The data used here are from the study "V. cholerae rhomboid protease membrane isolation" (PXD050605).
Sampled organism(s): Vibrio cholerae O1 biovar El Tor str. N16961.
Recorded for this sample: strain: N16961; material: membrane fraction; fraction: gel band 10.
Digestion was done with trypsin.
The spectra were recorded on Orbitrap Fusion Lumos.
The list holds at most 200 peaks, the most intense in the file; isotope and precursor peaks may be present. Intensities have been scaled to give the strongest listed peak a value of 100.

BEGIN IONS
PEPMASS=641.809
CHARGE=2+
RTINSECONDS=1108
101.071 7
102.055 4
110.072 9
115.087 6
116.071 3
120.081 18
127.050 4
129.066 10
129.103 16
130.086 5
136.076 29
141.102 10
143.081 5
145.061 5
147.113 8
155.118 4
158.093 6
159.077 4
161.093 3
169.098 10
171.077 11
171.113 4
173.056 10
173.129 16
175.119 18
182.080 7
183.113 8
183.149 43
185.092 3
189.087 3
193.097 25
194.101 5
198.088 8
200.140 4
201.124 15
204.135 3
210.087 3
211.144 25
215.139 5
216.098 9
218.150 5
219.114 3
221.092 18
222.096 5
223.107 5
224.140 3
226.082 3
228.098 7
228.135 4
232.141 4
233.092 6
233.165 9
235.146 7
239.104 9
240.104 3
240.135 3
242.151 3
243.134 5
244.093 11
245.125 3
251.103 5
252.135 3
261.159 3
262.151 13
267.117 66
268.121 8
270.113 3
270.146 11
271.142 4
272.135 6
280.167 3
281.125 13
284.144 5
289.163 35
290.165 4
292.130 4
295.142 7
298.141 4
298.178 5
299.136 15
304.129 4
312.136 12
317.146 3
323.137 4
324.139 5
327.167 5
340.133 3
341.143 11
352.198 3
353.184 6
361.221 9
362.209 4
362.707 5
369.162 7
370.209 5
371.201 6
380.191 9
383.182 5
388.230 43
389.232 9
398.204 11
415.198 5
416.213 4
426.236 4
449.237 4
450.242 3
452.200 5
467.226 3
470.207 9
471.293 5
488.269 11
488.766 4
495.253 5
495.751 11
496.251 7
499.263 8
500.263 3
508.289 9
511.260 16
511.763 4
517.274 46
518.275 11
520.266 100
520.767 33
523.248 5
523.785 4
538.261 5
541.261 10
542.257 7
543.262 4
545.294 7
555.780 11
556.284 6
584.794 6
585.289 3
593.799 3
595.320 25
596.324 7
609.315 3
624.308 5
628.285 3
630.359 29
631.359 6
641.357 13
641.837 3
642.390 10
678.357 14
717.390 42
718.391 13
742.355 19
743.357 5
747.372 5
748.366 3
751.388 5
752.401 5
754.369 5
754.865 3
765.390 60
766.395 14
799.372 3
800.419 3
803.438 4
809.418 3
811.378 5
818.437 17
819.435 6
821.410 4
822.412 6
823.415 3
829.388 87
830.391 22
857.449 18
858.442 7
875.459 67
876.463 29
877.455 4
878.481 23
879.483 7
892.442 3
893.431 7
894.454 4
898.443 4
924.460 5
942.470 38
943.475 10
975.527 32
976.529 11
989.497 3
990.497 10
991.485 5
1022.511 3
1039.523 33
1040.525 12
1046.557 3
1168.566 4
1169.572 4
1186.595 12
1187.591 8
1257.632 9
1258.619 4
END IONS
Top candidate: GDAPLSM(ox)SFVSR
Reliability: 0.99
Monoisotopic mass: 1281.6023 Da
Protein match: HTH cro/C1-type domain-containing protein (VC_A0271, Q9KMP9)
Protein positions: 46-57
Explained peaks: 520.27 y9^2 | 829.39 y7 | 765.39 y7-CH4SO | 942.47 y8 | 520.77 y9^2 isotope | 1039.52 y9 | 975.53 y9-CH4SO | 595.32 y5 | 830.39 y7 isotope | 742.36 y6 | 175.12 y1 | 120.08 imm(F) | 511.26 y9-H2O^2 | 766.40 y7-CH4SO isotope | 678.36 y6-CH4SO | 262.15 y2 | 1040.53 y9 isotope | 976.53 y9-CH4SO isotope | 555.78 y10^2 | 341.14 b4 | 244.09 b3 | 488.27 y9-CH4SO^2 | 541.26 b6 | 943.48 y8 isotope | 173.06 b2 | 216.10 a3 | 361.22 y3 | 508.29 y4 | 596.32 y5 isotope | 158.09 y1-NH3 | 556.28 y10^2 isotope | 523.25 b6-H2O | 298.18 internal PLS | 743.36 y6 isotope | 145.06 a2 | 415.20 y7^2 | 924.46 y8-H2O | 811.38 y7-H2O | 511.76 y9-H2O^2 isotope | 523.79 y10-CH4SO^2 | 323.14 b4-H2O | 488.77 y9-CH4SO^2 isotope | 280.17 internal PLS-H2O | 245.13 y2-NH3 | 226.08 b3-H2O | 1046.56 y10-CH4SO